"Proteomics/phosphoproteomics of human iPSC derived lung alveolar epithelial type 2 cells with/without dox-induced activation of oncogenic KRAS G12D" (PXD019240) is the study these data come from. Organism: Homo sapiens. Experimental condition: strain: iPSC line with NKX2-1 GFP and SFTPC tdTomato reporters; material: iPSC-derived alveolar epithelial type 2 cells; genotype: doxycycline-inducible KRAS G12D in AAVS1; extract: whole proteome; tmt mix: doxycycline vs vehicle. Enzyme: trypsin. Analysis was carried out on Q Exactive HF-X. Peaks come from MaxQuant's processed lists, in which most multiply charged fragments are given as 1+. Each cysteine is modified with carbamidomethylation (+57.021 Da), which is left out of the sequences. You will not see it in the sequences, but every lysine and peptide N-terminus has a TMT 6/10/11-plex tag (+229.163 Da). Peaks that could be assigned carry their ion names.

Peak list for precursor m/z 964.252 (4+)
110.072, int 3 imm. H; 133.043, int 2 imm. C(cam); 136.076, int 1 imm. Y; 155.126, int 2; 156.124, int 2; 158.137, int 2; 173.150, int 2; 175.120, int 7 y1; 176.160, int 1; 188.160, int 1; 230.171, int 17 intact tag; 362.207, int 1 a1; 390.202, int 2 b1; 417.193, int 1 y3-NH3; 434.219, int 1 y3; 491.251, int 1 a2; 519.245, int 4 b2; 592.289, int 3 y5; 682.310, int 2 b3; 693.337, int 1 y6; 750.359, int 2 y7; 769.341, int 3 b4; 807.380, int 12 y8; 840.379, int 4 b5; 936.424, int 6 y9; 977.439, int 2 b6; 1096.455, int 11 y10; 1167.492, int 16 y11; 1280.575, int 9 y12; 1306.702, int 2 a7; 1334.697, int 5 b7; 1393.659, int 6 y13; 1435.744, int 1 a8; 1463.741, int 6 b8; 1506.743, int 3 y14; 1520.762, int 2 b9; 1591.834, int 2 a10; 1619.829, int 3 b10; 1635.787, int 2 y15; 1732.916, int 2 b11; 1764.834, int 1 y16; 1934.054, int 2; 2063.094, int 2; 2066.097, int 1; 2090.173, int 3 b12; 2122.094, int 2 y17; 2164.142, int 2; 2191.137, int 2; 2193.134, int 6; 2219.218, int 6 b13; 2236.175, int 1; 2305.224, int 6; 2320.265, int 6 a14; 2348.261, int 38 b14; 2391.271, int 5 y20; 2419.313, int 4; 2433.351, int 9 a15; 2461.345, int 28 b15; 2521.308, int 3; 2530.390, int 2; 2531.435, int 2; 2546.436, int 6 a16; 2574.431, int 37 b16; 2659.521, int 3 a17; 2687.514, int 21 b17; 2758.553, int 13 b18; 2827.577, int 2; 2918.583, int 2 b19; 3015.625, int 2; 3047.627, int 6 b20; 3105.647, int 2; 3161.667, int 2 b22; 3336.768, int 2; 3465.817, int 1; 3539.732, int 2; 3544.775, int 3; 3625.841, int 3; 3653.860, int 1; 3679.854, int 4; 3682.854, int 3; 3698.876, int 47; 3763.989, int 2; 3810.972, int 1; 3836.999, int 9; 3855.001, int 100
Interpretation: CEYSAHKEGVLKEEILLACEGGTGTCVR 0.99
Modified residues: only the fixed ones | Chemical formula: C156[13C]12H276N41[15N]3O52S3 | Calculated monoisotopic mass: 3852.9781 Da | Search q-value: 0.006 | Protein: Adipose-secreted signaling protein (ADISSP, Q9GZN8) | Residues: 106-133 | Protein's organism: Homo sapiens | Precursor neutral mass: 3852.979 Da